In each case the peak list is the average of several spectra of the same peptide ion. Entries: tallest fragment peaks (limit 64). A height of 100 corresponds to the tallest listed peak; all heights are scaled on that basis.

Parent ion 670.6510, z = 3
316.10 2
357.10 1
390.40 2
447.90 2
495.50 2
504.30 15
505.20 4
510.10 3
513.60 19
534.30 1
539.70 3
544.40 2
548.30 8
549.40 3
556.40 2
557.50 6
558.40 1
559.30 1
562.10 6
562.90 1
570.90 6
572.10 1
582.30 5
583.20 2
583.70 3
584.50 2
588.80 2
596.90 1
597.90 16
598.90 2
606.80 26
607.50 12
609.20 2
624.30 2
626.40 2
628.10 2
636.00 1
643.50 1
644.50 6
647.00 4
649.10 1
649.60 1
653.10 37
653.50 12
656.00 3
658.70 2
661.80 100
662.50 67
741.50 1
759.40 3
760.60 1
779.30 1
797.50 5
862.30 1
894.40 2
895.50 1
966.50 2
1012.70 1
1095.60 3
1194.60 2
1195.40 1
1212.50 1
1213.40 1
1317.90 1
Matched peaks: y15^2+ at 557.50 | b18^2+ at 661.80 | y15-H2O^2+ at 548.30 | b7-H2O at 510.10 | b14-H2O^2+ at 504.30 | b18-H2O^2+ at 653.10 | b14^2+ or y14-NH3^2+ at 513.60
Call: Q[-17.0265]GASGGSGGASPAGIGGAGAAAGAGGR
Estimated probability: 0.60

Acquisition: Sample origin: Rattus norvegicus. For these spectra the fragmentation method was CID. Expect fragment mass errors of up to 0.5 m/z.